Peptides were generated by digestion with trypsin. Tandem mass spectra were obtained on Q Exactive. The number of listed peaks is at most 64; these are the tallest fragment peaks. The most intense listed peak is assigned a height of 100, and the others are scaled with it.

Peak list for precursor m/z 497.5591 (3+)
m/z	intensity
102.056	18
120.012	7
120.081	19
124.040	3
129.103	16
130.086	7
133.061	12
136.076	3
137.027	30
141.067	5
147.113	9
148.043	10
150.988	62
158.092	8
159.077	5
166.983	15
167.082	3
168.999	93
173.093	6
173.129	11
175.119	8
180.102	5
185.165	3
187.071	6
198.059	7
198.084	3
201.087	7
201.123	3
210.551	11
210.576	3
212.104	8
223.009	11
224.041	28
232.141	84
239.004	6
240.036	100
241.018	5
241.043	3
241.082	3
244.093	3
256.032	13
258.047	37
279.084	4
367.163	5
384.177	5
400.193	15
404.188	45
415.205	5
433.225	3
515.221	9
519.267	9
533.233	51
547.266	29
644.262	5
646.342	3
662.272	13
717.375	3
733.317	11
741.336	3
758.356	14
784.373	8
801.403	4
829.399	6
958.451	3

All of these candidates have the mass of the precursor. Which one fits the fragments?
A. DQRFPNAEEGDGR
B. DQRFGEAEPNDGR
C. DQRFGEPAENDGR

Choice A, DQRFPNAEEGDGR. Match counts for b and y ions: 14 for A, 8 for B and 8 for C.

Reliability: 0.99
Labelled peaks:
102.056	imm. E
120.081	imm. F
158.092	y1-NH3
175.119	y1
232.141	y2
244.093	b2
367.163	y7++
400.193	b3
404.188	y4
415.205	b7++
515.221	y5-H2O
519.267	a4
533.233	y5
547.266	b4
644.262	y6-H2O
662.272	y6
733.317	y7
741.336	b6-NH3
758.356	b6
801.403	a7
829.399	b7
958.451	b8